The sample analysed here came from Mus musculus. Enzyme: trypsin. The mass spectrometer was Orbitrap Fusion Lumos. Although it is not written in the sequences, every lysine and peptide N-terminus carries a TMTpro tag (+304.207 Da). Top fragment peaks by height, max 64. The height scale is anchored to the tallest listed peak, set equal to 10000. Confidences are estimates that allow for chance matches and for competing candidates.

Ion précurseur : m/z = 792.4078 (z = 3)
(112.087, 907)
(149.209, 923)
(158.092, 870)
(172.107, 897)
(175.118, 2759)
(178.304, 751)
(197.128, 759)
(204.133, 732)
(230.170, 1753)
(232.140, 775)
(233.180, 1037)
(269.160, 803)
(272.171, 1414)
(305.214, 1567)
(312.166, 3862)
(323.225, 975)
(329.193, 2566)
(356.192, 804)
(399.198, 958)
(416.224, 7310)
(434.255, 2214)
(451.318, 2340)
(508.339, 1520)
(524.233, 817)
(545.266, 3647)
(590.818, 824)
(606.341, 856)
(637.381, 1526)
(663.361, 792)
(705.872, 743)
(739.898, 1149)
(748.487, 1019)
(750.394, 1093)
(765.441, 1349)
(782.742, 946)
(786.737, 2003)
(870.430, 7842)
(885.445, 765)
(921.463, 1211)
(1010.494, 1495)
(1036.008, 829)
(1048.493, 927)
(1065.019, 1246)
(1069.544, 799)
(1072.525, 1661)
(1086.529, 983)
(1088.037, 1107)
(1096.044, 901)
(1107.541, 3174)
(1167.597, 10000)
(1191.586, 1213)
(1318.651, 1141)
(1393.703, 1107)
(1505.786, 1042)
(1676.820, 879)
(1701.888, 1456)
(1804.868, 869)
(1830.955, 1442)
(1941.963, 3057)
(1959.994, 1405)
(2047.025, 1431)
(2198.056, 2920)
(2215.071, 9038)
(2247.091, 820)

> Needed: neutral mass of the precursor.
A neutral mass of 2374.202 Da follows from (m/z − 1.00728) × 3.

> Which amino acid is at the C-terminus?
R (arginine).

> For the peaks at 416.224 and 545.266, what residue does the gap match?
A difference of 129.042 is observed; it matches glutamate (E), residue mass 129.043.

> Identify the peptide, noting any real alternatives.
ETAGSTNSRPSIPVEESPGR - 99%

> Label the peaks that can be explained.
175.118 → y1
232.140 → y2
329.193 → y3
416.224 → y4
545.266 → y5
870.430 → y8
1167.597 → y11
705.872 → y13++
885.445 → y17++
1941.963 → y19
434.255 → b1
606.341 → b3
663.361 → b4
750.394 → b5
1505.786 → b12
1701.888 → b14
1830.955 → b15
1959.994 → b16
2047.025 → b17
158.092 → y1-NH3
312.166 → y3-NH3
399.198 → y4-NH3
1393.703 → y13-NH3
1191.586 → b9-NH3
786.737 → precursor-NH3+++
197.128 → internal PV
112.087 → R-NH3 immonium
305.214 → tag ion

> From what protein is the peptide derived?
Metal transporter CNNM3 (Cnnm3, Q32NY4), residues 690 to 709.